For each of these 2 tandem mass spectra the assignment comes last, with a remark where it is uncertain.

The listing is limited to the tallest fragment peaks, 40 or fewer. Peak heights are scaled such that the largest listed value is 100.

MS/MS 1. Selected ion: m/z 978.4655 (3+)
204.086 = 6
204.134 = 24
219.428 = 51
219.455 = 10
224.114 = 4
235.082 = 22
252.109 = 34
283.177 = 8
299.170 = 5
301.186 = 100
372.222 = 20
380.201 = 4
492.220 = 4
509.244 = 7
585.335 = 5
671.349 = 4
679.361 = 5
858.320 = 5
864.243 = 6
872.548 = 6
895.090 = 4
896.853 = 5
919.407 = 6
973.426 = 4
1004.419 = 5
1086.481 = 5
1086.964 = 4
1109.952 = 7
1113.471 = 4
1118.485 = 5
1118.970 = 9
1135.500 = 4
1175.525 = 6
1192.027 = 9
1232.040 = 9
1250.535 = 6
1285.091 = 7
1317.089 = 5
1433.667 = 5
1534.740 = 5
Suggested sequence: NHKEEM(+15.99)SQLTGQNSGDVNVEINVAPGK plus a sodium ion in place of a proton (+21.982 Da), site not determined (confidence 0.40)
Ion assignments: y2+ 204.134, y3+ 301.186, y4+ 372.222, y6+ 585.335, y15+ 1534.740, b2+ 252.109, b3+ 380.201, b4+ 509.244, b18++ 1004.419, b20++ 1118.485, b22++ 1232.040, b24++ 1317.089, y3-H2O+ 283.177, b2-NH3+ 235.082, b4-NH3+ 492.220, b20-NH3++ 1109.952, a2+ 224.114

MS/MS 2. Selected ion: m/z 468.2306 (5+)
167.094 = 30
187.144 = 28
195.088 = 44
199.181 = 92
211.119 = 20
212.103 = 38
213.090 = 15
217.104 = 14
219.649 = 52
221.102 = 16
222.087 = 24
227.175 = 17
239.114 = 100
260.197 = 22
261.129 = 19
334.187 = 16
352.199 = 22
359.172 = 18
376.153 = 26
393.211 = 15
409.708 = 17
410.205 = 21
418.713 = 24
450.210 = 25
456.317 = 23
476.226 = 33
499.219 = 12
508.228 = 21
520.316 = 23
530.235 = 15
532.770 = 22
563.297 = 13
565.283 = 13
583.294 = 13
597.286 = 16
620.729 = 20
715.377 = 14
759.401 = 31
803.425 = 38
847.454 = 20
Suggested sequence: IITHPNFNGNTLDNDIM(+15.99)LIK plus a calcium ion in place of two protons (+37.947 Da), site not determined (confidence 0.40)
Ion assignments: y2+ 260.197, y3++ 187.144, y4+ 520.316, y8++ 508.228, b2+ 227.175, y4-CH4SO+ 456.317, y8-CH4SO++ 476.226, y8-H2O++ 499.219, a2+ 199.181, int(ITH-H2O) 334.187, int(ITH) 352.199, int(PNF) 359.172, int(DIM(+15.99)) 376.153, int(THPN) 450.210, int(PNFNG) 530.235

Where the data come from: Origin (species): Plasmodium falciparum D10. Conditions of this sample: strain: D10; material: asexual erythrocytic stage parasites (saponin-isolated); treatment: anti-HA immunoprecipitation; medium: RPMI1640-albumax in human erythrocytes; time: asynchronous culture; extract: anti-HA immunoprecipitate, in-gel trypsin digest. The digest was prepared with trypsin. Recorded with HCD fragmentation (instrument: Q Exactive HF).